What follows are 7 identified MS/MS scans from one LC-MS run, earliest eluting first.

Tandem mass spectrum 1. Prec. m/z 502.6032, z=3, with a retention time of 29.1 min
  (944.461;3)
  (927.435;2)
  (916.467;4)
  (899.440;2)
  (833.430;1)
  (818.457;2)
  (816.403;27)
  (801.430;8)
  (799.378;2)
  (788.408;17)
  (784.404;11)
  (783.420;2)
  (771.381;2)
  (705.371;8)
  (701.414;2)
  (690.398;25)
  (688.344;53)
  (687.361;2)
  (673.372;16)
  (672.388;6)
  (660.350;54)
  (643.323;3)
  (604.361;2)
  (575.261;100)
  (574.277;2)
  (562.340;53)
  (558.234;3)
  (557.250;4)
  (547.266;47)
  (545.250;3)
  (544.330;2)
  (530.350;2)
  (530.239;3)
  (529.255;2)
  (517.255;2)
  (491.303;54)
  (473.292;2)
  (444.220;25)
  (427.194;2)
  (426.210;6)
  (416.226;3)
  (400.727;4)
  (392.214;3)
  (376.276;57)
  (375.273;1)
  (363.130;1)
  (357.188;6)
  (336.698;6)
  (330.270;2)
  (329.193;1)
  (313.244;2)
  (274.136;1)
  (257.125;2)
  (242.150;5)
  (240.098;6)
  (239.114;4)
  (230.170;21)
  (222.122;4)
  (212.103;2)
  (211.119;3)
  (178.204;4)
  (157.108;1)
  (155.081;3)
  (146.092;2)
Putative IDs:
#1 RAESMLQQADK(+229.16), 99%
Labelled peaks:
  (944.461;3) [b8]
  (927.435;2) [b8-NH3]
  (916.467;4) [a8]
  (899.440;2) [unknown]
  (833.430;1) [unknown]
  (818.457;2) [y5]
  (816.403;27) [b7]
  (801.430;8) [y5-NH3]
  (799.378;2) [b7-NH3]
  (788.408;17) [a7]
  (784.404;11) [unknown]
  (783.420;2) [unknown]
  (771.381;2) [unknown]
  (705.371;8) [unknown]
  (701.414;2) [unknown]
  (690.398;25) [y4]
  (688.344;53) [b6]
  (687.361;2) [unknown]
  (673.372;16) [y4-NH3]
  (672.388;6) [y4-H2O]
  (660.350;54) [a6]
  (643.323;3) [unknown]
  (604.361;2) [unknown]
  (575.261;100) [b5]
  (574.277;2) [unknown]
  (562.340;53) [y3]
  (558.234;3) [b5-NH3]
  (557.250;4) [b5-H2O]
  (547.266;47) [a5]
  (545.250;3) [unknown]
  (544.330;2) [y3-H2O]
  (530.350;2) [unknown]
  (530.239;3) [unknown]
  (529.255;2) [unknown]
  (517.255;2) [unknown]
  (491.303;54) [y2]
  (473.292;2) [y2-H2O]
  (444.220;25) [b4]
  (427.194;2) [b4-NH3]
  (426.210;6) [b4-H2O]
  (416.226;3) [a4]
  (400.727;4) [y5-H2O++]
  (392.214;3) [unknown]
  (376.276;57) [y1]
  (375.273;1) [unknown]
  (363.130;1) [unknown]
  (357.188;6) [b3]
  (336.698;6) [y4-H2O++]
  (330.270;2) [unknown]
  (329.193;1) [a3]
  (313.244;2) [unknown]
  (274.136;1) [unknown]
  (257.125;2) [internal QQ]
  (242.150;5) [internal LQ]
  (240.098;6) [unknown]
  (239.114;4) [unknown]
  (230.170;21) [intact tag]
  (222.122;4) [unknown]
  (212.103;2) [unknown]
  (211.119;3) [b2-NH3]
  (178.204;4) [unknown]
  (157.108;1) [unknown]
  (155.081;3) [unknown]
  (146.092;2) [unknown]

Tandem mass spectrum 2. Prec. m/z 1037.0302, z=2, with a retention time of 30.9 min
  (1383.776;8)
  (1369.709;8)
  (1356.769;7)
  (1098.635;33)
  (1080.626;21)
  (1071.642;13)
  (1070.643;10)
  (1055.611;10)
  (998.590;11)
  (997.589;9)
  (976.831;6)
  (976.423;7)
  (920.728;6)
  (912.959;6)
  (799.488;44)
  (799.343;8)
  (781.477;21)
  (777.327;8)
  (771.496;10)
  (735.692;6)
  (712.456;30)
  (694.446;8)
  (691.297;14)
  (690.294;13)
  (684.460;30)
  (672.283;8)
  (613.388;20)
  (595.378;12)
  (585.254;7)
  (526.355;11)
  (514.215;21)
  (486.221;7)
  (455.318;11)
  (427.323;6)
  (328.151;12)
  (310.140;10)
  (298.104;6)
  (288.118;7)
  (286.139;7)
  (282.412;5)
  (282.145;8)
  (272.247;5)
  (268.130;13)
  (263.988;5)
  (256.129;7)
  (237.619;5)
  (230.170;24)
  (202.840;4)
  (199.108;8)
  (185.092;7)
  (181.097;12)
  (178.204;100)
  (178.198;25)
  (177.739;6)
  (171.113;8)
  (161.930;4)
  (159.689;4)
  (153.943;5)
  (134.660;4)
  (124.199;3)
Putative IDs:
#1 K(+229.16)PASVSPTTPTSPTEGEAS, 98%
Labelled peaks:
  (1383.776;8) [b12]
  (1369.709;8) [unknown]
  (1356.769;7) [unknown]
  (1098.635;33) [b9]
  (1080.626;21) [b9-H2O]
  (1071.642;13) [a9 M+1]
  (1070.643;10) [a9]
  (1055.611;10) [unknown]
  (998.590;11) [b8 M+1]
  (997.589;9) [b8]
  (976.831;6) [unknown]
  (976.423;7) [unknown]
  (920.728;6) [unknown]
  (912.959;6) [unknown]
  (799.488;44) [b6]
  (799.343;8) [unknown]
  (781.477;21) [b6-H2O]
  (777.327;8) [y8]
  (771.496;10) [a6]
  (735.692;6) [unknown]
  (712.456;30) [b5]
  (694.446;8) [b5-H2O]
  (691.297;14) [unknown]
  (690.294;13) [y7]
  (684.460;30) [a5]
  (672.283;8) [y7-H2O]
  (613.388;20) [b4]
  (595.378;12) [b4-H2O]
  (585.254;7) [internal PTEGEA]
  (526.355;11) [b3]
  (514.215;21) [internal PTEGE]
  (486.221;7) [unknown]
  (455.318;11) [b2]
  (427.323;6) [a2]
  (328.151;12) [internal PTE]
  (310.140;10) [internal PTE-H2O]
  (298.104;6) [unknown]
  (288.118;7) [y3-H2O]
  (286.139;7) [internal SPT]
  (282.412;5) [unknown]
  (282.145;8) [unknown]
  (272.247;5) [unknown]
  (268.130;13) [internal SPT-H2O]
  (263.988;5) [unknown]
  (256.129;7) [internal PAS]
  (237.619;5) [unknown]
  (230.170;24) [intact tag]
  (202.840;4) [unknown]
  (199.108;8) [unknown]
  (185.092;7) [unknown]
  (181.097;12) [unknown]
  (178.204;100) [unknown]
  (178.198;25) [unknown]
  (177.739;6) [unknown]
  (171.113;8) [unknown]
  (161.930;4) [unknown]
  (159.689;4) [unknown]
  (153.943;5) [unknown]
  (134.660;4) [unknown]
  (124.199;3) [unknown]

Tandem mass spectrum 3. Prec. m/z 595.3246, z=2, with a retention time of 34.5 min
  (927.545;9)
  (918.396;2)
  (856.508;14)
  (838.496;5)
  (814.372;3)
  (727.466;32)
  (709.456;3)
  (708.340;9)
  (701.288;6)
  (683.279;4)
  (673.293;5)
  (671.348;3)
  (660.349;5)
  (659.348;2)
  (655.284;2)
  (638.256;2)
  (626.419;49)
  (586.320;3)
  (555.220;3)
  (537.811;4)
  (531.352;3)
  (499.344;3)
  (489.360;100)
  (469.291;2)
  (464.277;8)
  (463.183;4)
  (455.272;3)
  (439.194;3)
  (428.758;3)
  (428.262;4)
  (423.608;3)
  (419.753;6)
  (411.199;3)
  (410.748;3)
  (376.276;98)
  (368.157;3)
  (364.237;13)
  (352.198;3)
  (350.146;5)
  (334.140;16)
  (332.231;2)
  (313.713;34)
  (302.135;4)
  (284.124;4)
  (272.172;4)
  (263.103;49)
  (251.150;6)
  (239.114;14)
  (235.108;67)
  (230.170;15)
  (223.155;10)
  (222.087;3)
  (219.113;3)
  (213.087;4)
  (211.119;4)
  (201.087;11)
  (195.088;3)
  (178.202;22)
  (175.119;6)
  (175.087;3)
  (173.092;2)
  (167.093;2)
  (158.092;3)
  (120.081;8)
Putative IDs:
#1 DFAETHIK(+229.16), 99%
Labelled peaks:
  (927.545;9) [y6]
  (918.396;2) [unknown]
  (856.508;14) [y5]
  (838.496;5) [y5-H2O]
  (814.372;3) [b7]
  (727.466;32) [y4]
  (709.456;3) [y4-H2O]
  (708.340;9) [unknown]
  (701.288;6) [b6]
  (683.279;4) [b6-H2O]
  (673.293;5) [a6]
  (671.348;3) [unknown]
  (660.349;5) [unknown]
  (659.348;2) [unknown]
  (655.284;2) [unknown]
  (638.256;2) [unknown]
  (626.419;49) [y3]
  (586.320;3) [prec-H2O++]
  (555.220;3) [unknown]
  (537.811;4) [y7++]
  (531.352;3) [unknown]
  (499.344;3) [unknown]
  (489.360;100) [y2]
  (469.291;2) [unknown]
  (464.277;8) [y6++]
  (463.183;4) [b4]
  (455.272;3) [y6-H2O++]
  (439.194;3) [internal AETH]
  (428.758;3) [y5++]
  (428.262;4) [unknown]
  (423.608;3) [unknown]
  (419.753;6) [y5-H2O++]
  (411.199;3) [unknown]
  (410.748;3) [unknown]
  (376.276;98) [y1]
  (368.157;3) [internal ETH]
  (364.237;13) [y4++]
  (352.198;3) [internal THI]
  (350.146;5) [internal ETH-H2O]
  (334.140;16) [b3]
  (332.231;2) [unknown]
  (313.713;34) [unknown]
  (302.135;4) [internal AET]
  (284.124;4) [internal AET-H2O]
  (272.172;4) [unknown]
  (263.103;49) [b2]
  (251.150;6) [internal HI]
  (239.114;14) [internal TH]
  (235.108;67) [a2]
  (230.170;15) [intact tag]
  (223.155;10) [internal HI-CO]
  (222.087;3) [unknown]
  (219.113;3) [internal FA]
  (213.087;4) [unknown]
  (211.119;4) [internal TH-CO]
  (201.087;11) [internal AE]
  (195.088;3) [unknown]
  (178.202;22) [unknown]
  (175.119;6) [unknown]
  (175.087;3) [unknown]
  (173.092;2) [internal AE-CO]
  (167.093;2) [unknown]
  (158.092;3) [unknown]
  (120.081;8) [imm(F)]

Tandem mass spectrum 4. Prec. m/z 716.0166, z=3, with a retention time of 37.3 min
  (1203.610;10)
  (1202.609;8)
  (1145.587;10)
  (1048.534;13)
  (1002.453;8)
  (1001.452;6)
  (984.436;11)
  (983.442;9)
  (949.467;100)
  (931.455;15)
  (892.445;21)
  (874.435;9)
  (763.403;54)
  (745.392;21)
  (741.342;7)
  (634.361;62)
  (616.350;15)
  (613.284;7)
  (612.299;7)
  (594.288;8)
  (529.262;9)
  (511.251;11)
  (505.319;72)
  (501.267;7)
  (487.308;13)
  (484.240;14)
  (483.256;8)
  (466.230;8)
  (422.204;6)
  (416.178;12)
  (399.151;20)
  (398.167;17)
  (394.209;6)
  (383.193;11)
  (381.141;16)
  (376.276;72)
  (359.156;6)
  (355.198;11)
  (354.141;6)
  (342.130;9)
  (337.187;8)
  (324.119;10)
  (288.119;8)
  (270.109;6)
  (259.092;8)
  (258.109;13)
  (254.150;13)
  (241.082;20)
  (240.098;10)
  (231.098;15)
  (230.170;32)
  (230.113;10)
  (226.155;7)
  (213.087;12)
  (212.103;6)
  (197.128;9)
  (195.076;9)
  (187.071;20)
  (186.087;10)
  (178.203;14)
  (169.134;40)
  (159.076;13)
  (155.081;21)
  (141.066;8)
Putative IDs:
#1 QETGITEGQGPVGEEEEK(+229.16), 99%
Labelled peaks:
  (1203.610;10) [y9 M+1]
  (1202.609;8) [y9]
  (1145.587;10) [y8]
  (1048.534;13) [y7]
  (1002.453;8) [unknown]
  (1001.452;6) [b10]
  (984.436;11) [unknown]
  (983.442;9) [b10-H2O]
  (949.467;100) [y6]
  (931.455;15) [y6-H2O]
  (892.445;21) [y5]
  (874.435;9) [y5-H2O]
  (763.403;54) [y4]
  (745.392;21) [y4-H2O]
  (741.342;7) [b7-H2O]
  (634.361;62) [y3]
  (616.350;15) [y3-H2O]
  (613.284;7) [b6-NH3]
  (612.299;7) [b6-H2O]
  (594.288;8) [unknown]
  (529.262;9) [b5]
  (511.251;11) [b5-H2O]
  (505.319;72) [y2]
  (501.267;7) [a5]
  (487.308;13) [y2-H2O]
  (484.240;14) [unknown]
  (483.256;8) [unknown]
  (466.230;8) [y6-H2O++]
  (422.204;6) [unknown]
  (416.178;12) [b4]
  (399.151;20) [b4-NH3]
  (398.167;17) [b4-H2O]
  (394.209;6) [unknown]
  (383.193;11) [internal PVGE]
  (381.141;16) [unknown]
  (376.276;72) [y1]
  (359.156;6) [b3]
  (355.198;11) [unknown]
  (354.141;6) [unknown]
  (342.130;9) [b3-NH3]
  (337.187;8) [unknown]
  (324.119;10) [unknown]
  (288.119;8) [internal ETG]
  (270.109;6) [internal ETG-H2O]
  (259.092;8) [internal EE]
  (258.109;13) [b2]
  (254.150;13) [internal GPV]
  (241.082;20) [b2-NH3]
  (240.098;10) [b2-H2O]
  (231.098;15) [internal ET]
  (230.170;32) [intact tag]
  (230.113;10) [a2]
  (226.155;7) [unknown]
  (213.087;12) [internal ET-H2O]
  (212.103;6) [unknown]
  (197.128;9) [internal PV]
  (195.076;9) [unknown]
  (187.071;20) [internal EG]
  (186.087;10) [internal GQ]
  (178.203;14) [unknown]
  (169.134;40) [internal PV-CO]
  (159.076;13) [internal TG]
  (155.081;21) [internal GP]
  (141.066;8) [internal TG-H2O]

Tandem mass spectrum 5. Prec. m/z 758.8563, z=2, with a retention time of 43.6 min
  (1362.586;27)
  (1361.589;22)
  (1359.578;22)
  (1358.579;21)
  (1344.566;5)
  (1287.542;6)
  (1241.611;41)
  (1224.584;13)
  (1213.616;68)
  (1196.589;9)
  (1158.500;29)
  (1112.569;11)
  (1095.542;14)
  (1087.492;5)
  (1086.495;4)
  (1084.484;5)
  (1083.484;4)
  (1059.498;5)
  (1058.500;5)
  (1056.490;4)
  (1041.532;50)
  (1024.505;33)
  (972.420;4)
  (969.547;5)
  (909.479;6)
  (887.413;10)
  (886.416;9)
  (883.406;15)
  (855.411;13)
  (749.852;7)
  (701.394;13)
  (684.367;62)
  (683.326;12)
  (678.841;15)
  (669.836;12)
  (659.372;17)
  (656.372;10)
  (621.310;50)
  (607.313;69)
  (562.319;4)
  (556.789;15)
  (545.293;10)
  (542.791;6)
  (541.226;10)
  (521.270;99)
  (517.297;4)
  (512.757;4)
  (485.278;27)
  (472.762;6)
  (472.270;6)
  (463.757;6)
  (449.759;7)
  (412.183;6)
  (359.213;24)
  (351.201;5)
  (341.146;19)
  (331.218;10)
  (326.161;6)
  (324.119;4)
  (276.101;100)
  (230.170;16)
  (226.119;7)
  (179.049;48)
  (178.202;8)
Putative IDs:
#1 (+229.16)-EWRPQDAEPC(+57.02), 99%
Labelled peaks:
  (1362.586;27) [unknown]
  (1361.589;22) [unknown]
  (1359.578;22) [unknown]
  (1358.579;21) [unknown]
  (1344.566;5) [unknown]
  (1287.542;6) [unknown]
  (1241.611;41) [b8]
  (1224.584;13) [b8-NH3]
  (1213.616;68) [a8]
  (1196.589;9) [unknown]
  (1158.500;29) [y9]
  (1112.569;11) [b7]
  (1095.542;14) [b7-NH3]
  (1087.492;5) [unknown]
  (1086.495;4) [unknown]
  (1084.484;5) [unknown]
  (1083.484;4) [unknown]
  (1059.498;5) [unknown]
  (1058.500;5) [unknown]
  (1056.490;4) [unknown]
  (1041.532;50) [b6]
  (1024.505;33) [b6-NH3]
  (972.420;4) [y8]
  (969.547;5) [unknown]
  (909.479;6) [b5-NH3]
  (887.413;10) [unknown]
  (886.416;9) [unknown]
  (883.406;15) [unknown]
  (855.411;13) [unknown]
  (749.852;7) [prec-H2O++]
  (701.394;13) [b3]
  (684.367;62) [b3-NH3]
  (683.326;12) [unknown]
  (678.841;15) [unknown]
  (669.836;12) [b9++]
  (659.372;17) [unknown]
  (656.372;10) [unknown]
  (621.310;50) [b8++]
  (607.313;69) [unknown]
  (562.319;4) [unknown]
  (556.789;15) [b7++]
  (545.293;10) [b2]
  (542.791;6) [unknown]
  (541.226;10) [internal PQDAE]
  (521.270;99) [b6++]
  (517.297;4) [a2]
  (512.757;4) [b6-NH3++]
  (485.278;27) [unknown]
  (472.762;6) [unknown]
  (472.270;6) [unknown]
  (463.757;6) [b5++]
  (449.759;7) [unknown]
  (412.183;6) [internal PQDA]
  (359.213;24) [b1]
  (351.201;5) [unknown]
  (341.146;19) [internal PQD]
  (331.218;10) [a1]
  (326.161;6) [unknown]
  (324.119;4) [unknown]
  (276.101;100) [y2]
  (230.170;16) [intact tag]
  (226.119;7) [internal PQ]
  (179.049;48) [y1]
  (178.202;8) [unknown]

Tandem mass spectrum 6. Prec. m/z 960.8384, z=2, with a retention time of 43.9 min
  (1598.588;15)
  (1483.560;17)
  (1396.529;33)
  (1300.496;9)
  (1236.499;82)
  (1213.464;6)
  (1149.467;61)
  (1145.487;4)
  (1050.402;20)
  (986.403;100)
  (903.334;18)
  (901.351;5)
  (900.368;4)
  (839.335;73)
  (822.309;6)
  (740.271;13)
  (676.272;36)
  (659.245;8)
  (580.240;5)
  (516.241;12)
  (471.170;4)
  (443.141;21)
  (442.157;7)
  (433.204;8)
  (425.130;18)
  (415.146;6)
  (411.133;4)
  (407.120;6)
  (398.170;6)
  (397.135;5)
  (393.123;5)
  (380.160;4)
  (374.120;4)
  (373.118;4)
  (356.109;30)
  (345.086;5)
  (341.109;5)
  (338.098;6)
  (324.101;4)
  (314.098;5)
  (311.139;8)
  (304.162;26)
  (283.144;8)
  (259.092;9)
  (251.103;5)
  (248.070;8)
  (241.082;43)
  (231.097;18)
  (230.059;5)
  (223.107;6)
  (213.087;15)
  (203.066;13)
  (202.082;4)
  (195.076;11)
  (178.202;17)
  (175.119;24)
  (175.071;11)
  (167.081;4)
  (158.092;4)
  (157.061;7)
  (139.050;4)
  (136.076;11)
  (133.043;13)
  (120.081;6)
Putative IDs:
#1 EEDSC(+57.02)SYFYC(+57.02)M(+15.99)EER, 99%
Labelled peaks:
  (1598.588;15) [y12-CH4SO]
  (1483.560;17) [y11-CH4SO]
  (1396.529;33) [y10-CH4SO]
  (1300.496;9) [y9]
  (1236.499;82) [y9-CH4SO]
  (1213.464;6) [y8]
  (1149.467;61) [y8-CH4SO]
  (1145.487;4) [unknown]
  (1050.402;20) [y7]
  (986.403;100) [y7-CH4SO]
  (903.334;18) [y6]
  (901.351;5) [unknown]
  (900.368;4) [unknown]
  (839.335;73) [y6-CH4SO]
  (822.309;6) [unknown]
  (740.271;13) [y5]
  (676.272;36) [y5-CH4SO]
  (659.245;8) [unknown]
  (580.240;5) [y4]
  (516.241;12) [y4-CH4SO]
  (471.170;4) [internal FYC(+57.02)]
  (443.141;21) [b4-H2O]
  (442.157;7) [unknown]
  (433.204;8) [y3]
  (425.130;18) [unknown]
  (415.146;6) [unknown]
  (411.133;4) [internal C(+57.02)SY]
  (407.120;6) [unknown]
  (398.170;6) [internal SYF]
  (397.135;5) [unknown]
  (393.123;5) [internal C(+57.02)SY-H2O]
  (380.160;4) [internal SYF-H2O]
  (374.120;4) [b3]
  (373.118;4) [unknown]
  (356.109;30) [b3-H2O]
  (345.086;5) [unknown]
  (341.109;5) [unknown]
  (338.098;6) [unknown]
  (324.101;4) [unknown]
  (314.098;5) [unknown]
  (311.139;8) [unknown]
  (304.162;26) [y2]
  (283.144;8) [unknown]
  (259.092;9) [b2]
  (251.103;5) [unknown]
  (248.070;8) [unknown]
  (241.082;43) [b2-H2O]
  (231.097;18) [a2]
  (230.059;5) [unknown]
  (223.107;6) [unknown]
  (213.087;15) [unknown]
  (203.066;13) [unknown]
  (202.082;4) [unknown]
  (195.076;11) [unknown]
  (178.202;17) [unknown]
  (175.119;24) [y1]
  (175.071;11) [unknown]
  (167.081;4) [unknown]
  (158.092;4) [y1-NH3]
  (157.061;7) [unknown]
  (139.050;4) [unknown]
  (136.076;11) [imm(Y)]
  (133.043;13) [imm(C(cam))]
  (120.081;6) [imm(F)]

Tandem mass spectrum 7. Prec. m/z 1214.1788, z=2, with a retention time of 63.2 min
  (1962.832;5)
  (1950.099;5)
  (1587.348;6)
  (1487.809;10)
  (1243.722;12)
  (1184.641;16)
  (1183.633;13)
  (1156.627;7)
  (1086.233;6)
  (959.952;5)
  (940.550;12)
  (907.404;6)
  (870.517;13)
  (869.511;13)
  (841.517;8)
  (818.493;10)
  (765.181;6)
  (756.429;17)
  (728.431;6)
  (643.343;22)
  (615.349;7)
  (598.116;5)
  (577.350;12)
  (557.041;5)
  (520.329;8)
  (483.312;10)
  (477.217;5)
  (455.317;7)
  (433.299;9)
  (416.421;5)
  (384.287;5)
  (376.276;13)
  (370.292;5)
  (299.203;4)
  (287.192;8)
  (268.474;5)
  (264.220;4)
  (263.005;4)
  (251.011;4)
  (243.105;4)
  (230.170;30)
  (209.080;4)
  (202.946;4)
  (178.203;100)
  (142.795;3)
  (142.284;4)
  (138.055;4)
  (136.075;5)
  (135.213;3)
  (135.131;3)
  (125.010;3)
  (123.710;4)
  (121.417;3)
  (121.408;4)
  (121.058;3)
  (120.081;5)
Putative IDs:
#1 (+229.16)-GPVC(+57.02)LLAGGEPTVQLQGSGK(+229.16) selected as M+1, 99%
Labelled peaks:
  (1962.832;5) [unknown]
  (1950.099;5) [unknown]
  (1587.348;6) [unknown]
  (1487.809;10) [unknown]
  (1243.722;12) [y10]
  (1184.641;16) [b10 M+1]
  (1183.633;13) [b10]
  (1156.627;7) [unknown]
  (1086.233;6) [unknown]
  (959.952;5) [unknown]
  (940.550;12) [b7]
  (907.404;6) [unknown]
  (870.517;13) [b6 M+1]
  (869.511;13) [b6]
  (841.517;8) [a6]
  (818.493;10) [y6]
  (765.181;6) [unknown]
  (756.429;17) [b5]
  (728.431;6) [a5]
  (643.343;22) [b4]
  (615.349;7) [a4]
  (598.116;5) [unknown]
  (577.350;12) [y4]
  (557.041;5) [unknown]
  (520.329;8) [y3]
  (483.312;10) [b3]
  (477.217;5) [unknown]
  (455.317;7) [a3]
  (433.299;9) [y2]
  (416.421;5) [unknown]
  (384.287;5) [unknown]
  (376.276;13) [y1]
  (370.292;5) [unknown]
  (299.203;4) [unknown]
  (287.192;8) [b1]
  (268.474;5) [unknown]
  (264.220;4) [unknown]
  (263.005;4) [unknown]
  (251.011;4) [unknown]
  (243.105;4) [unknown]
  (230.170;30) [intact tag]
  (209.080;4) [unknown]
  (202.946;4) [unknown]
  (178.203;100) [unknown]
  (142.795;3) [unknown]
  (142.284;4) [unknown]
  (138.055;4) [unknown]
  (136.075;5) [unknown]
  (135.213;3) [unknown]
  (135.131;3) [unknown]
  (125.010;3) [unknown]
  (123.710;4) [unknown]
  (121.417;3) [unknown]
  (121.408;4) [unknown]
  (121.058;3) [unknown]
  (120.081;5) [unknown]

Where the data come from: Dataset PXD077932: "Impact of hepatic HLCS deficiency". The sample is from Mus musculus. Recorded for this sample: run type: fraction series; material: liver; genotype: Hlcs floxed; time: 24 h fasted; tmt mix: eGFP-injected control and iCre-injected Hlcs liver knockout; fraction: 10. The peptides come from proteins digested with trypsin. These are HCD spectra acquired on Orbitrap Fusion Lumos.